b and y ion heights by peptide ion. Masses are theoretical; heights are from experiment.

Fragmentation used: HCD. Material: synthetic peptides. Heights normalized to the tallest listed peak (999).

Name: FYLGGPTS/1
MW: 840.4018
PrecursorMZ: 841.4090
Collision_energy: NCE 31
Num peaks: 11
207.098 110 y2
304.150 999 y3
311.139 460 b2
361.172 290 y4
418.193 190 y5
424.223 40 b3
481.245 50 b4
531.277 330 y6
538.266 50 b5
694.341 40 y7
736.366 40 b7

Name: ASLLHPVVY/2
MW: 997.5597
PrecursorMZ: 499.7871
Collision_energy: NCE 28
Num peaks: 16
159.076 130 b2
182.081 999 y1
272.160 20 b3
281.150 200 y2
359.716 80 b7(2+)
385.245 20 b4
409.250 40 b8(2+)
477.271 130 y4
522.303 370 b5
614.330 50 y5
619.356 50 b6
718.425 559 b7
727.414 90 y6
817.493 829 b8
840.498 170 y7
927.530 80 y8

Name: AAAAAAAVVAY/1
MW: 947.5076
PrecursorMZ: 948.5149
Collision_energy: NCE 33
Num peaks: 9
143.081 20 b2
214.119 160 b3
253.118 20 y2
285.156 380 b4
356.193 599 b5
427.230 999 b6
498.267 859 b7
597.336 430 b8
696.404 90 b9

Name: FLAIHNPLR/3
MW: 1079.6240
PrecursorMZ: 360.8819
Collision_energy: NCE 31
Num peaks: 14
175.119 340 y1
193.132 30 y3(2+)
261.160 90 b2
288.203 50 y2
318.682 999 y5(2+)
332.197 40 b3
375.224 120 y6(2+)
385.256 839 y3
410.743 160 y7(2+)
467.285 60 y8(2+)
499.299 929 y4
636.358 779 y5
749.442 130 y6
820.479 50 y7

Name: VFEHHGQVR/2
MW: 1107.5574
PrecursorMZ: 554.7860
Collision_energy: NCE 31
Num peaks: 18
175.119 160 y1
247.144 190 b2
274.187 60 y2
298.667 110 y5(2+)
367.196 759 y6(2+)
376.187 30 b3
402.246 30 y3
431.718 270 y7(2+)
459.267 609 y4
505.252 519 y8(2+)
513.246 160 b4
596.326 999 y5
650.305 120 b5
733.385 330 y6
835.385 60 b7
862.428 350 y7
934.453 70 b8
1009.496 30 y8

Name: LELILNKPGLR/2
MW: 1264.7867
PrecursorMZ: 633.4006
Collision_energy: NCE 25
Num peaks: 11
243.134 599 b2
356.218 799 b3
442.277 599 y4
455.795 200 y8(2+)
469.302 400 b4
512.337 999 y9(2+)
576.859 200 y10(2+)
684.415 599 y6
797.499 999 y7
910.583 400 y8
1023.667 200 y9

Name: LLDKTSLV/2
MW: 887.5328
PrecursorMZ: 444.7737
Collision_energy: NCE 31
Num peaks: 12
118.086 589 y1
227.175 280 b2
231.170 130 y2
342.202 60 b3
419.250 60 y4
470.297 60 b4
547.345 150 y5
571.345 70 b5
658.377 490 b6
662.372 999 y6
771.461 120 b7
775.456 450 y7

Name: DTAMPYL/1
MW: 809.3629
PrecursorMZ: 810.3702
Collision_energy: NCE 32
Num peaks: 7
217.082 40 b2
288.119 320 b3
295.165 370 y2
392.218 999 y3
419.159 30 b4
516.212 30 b5
523.258 70 y4

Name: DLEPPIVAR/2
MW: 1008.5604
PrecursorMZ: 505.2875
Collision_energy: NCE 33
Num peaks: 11
175.119 100 y1
229.118 260 b2
246.156 40 y2
278.184 220 y5(2+)
326.711 649 y6(2+)
345.224 70 y3
358.161 30 b3
458.309 50 y4
555.361 360 y5
652.414 999 y6
781.457 160 y7

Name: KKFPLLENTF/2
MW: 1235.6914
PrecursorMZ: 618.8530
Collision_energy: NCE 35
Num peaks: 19
166.086 999 y1
257.197 228 b2
267.134 521 y2
364.247 11 b6(2+)
381.177 54 y3
404.266 456 b3
428.768 33 b7(2+)
485.790 98 b8(2+)
501.318 11 b4
536.313 76 b9(2+)
614.402 130 b5
623.304 33 y5
727.487 206 b6
833.440 130 y7
856.529 163 b7
970.572 152 b8
980.509 33 y8
1071.620 54 b9
1108.604 22 y9

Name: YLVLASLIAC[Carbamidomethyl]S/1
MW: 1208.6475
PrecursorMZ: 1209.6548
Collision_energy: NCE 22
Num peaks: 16
266.081 20 y2
337.118 20 y3
376.223 20 b3
450.202 10 y4
489.307 40 b4
560.344 140 b5
563.286 50 y5
647.376 190 b6
650.318 130 y6
721.355 80 y7
760.460 659 b7
834.439 100 y8
873.544 999 b8
933.507 40 y9
944.582 689 b9
1104.612 340 b10